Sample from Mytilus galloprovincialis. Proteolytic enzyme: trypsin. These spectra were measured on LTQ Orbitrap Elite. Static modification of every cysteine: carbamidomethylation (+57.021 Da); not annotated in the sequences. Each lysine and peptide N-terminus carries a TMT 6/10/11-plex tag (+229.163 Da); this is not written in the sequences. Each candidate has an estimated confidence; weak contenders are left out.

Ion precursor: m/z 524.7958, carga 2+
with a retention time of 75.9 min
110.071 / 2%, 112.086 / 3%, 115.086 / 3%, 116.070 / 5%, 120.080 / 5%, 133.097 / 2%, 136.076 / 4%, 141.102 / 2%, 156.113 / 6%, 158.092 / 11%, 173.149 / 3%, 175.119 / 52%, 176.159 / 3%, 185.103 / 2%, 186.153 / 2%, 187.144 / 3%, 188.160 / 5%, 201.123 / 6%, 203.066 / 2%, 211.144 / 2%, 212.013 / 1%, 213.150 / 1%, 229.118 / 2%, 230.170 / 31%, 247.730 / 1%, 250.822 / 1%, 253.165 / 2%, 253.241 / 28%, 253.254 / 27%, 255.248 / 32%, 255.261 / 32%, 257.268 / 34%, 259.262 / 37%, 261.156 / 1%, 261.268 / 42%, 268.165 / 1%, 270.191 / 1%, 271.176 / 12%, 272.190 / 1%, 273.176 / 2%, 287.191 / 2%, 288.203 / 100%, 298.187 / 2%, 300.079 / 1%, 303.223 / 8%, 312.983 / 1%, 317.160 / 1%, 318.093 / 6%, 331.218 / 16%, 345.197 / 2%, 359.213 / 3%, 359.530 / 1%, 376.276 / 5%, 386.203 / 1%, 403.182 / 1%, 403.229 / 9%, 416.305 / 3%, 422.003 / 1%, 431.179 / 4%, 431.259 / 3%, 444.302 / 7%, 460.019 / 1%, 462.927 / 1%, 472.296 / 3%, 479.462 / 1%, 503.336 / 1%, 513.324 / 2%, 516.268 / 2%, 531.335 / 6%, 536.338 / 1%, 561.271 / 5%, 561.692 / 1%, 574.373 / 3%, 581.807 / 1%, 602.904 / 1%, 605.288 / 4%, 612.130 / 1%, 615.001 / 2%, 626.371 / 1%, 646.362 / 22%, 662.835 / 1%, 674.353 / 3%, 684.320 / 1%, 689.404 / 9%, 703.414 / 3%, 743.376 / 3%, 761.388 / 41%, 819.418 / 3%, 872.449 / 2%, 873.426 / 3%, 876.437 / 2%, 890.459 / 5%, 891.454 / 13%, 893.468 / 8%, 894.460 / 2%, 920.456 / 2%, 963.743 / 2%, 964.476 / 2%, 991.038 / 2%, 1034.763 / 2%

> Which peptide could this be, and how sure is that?
1. TISDDIR, almost certain

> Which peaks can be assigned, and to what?
y1 175.119, y2 288.203, y3 403.229, y5 605.288, b1 331.218, b2 444.302, b3 531.335, b4 646.362, b5 761.388, y1-17 158.092, y2-18 270.191, y2-17 271.176, y3-17 386.203, b3-18 513.324, b5-18 743.376, a1 303.223, a2 416.305, a3 503.336, int SDD 318.093, int ISDD 431.179, immonium R-17 112.086, tag ion 230.170

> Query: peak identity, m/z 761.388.
m/z 761.388: b5, the first 5 residues (TISDD), charge 1+.